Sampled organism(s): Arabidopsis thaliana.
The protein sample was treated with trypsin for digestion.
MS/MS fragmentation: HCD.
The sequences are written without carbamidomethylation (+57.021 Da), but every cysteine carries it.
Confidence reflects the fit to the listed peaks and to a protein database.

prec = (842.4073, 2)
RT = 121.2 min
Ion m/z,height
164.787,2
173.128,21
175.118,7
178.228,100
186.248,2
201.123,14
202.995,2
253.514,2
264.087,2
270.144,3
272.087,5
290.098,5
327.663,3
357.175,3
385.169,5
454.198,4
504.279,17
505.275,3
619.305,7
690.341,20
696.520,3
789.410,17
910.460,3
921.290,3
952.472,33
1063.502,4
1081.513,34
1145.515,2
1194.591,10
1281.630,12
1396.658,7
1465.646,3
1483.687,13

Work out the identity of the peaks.
- y1, 175.118
- y4, 504.279
- y5, 619.305
- y6, 690.341
- y7, 789.410
- y8, 952.472
- y9, 1081.513
- y10, 1194.591
- y11, 1281.630
- y12, 1396.658
- y13, 1483.687
- b2, 201.123
- y9-H2O, 1063.502
- b3-H2O, 270.144
- b4-H2O, 385.169
- a2, 173.128
- int. SDS-H2O, 272.087
- int. SDS, 290.098

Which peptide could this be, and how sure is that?
* SLSDSLEYVADSIER (near certain)